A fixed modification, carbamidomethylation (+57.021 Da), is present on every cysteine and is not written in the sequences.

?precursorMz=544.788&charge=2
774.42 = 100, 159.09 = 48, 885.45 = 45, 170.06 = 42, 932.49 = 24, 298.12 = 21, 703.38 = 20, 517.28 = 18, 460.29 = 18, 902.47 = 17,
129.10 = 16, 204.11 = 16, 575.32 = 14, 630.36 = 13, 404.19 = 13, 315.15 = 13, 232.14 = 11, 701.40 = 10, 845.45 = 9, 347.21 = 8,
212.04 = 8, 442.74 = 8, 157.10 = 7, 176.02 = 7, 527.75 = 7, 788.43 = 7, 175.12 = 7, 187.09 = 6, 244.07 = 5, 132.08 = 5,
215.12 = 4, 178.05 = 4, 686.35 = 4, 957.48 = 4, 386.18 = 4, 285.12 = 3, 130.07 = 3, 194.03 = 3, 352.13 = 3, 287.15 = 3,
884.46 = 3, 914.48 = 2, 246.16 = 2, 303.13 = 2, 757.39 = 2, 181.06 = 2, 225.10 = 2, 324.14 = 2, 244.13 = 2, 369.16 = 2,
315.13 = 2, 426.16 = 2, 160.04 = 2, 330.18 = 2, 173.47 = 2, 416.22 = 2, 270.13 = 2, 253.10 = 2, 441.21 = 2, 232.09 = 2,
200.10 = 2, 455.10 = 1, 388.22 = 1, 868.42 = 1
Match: GVSGSAILGDGR (confidence 0.99)
Modified residues: none
Chemical formula: C44H77N15O17
Monoisotopic mass: 1087.5622 Da
Share of listed intensity explained: 24%
Backbone bonds with an ion: 9 of 11
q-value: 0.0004
Protein: Chemotaxis protein CheA (cheA, Q1PXP0)
Explained peaks: 129.10: a2, 157.10: b2, 175.12: y1, 232.09: int SGS, 232.14: y2, 244.13: b3, 303.13: int SGSA, 386.18: y4-H2O, 404.19: y4, 441.21: b6-H2O, 517.28: y5, 630.36: y6, 701.40: y7, 788.43: y8, 845.45: y9, 914.48: y10-H2O, 932.49: y10
Another precursor seems to contribute: WQAQDITAR/2 at m/z 544.78, with 246.16: y2, 315.15: b2, 347.21: y3, 460.29: y4, 575.32: y5, 703.38: y6, 774.42: y7, 902.47: y8

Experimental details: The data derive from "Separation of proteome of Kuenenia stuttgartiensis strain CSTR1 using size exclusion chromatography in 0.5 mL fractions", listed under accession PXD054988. The biological material was derived from Candidatus Kuenenia stuttgartensis. The sample: run type: fraction series; strain: CSTR1; material: cell extract; extract: size exclusion fraction F4 (0.5 mL); fraction: F4. Peptides were generated by digestion with trypsin. Fragmentation was carried out by HCD, with Orbitrap Fusion as the instrument.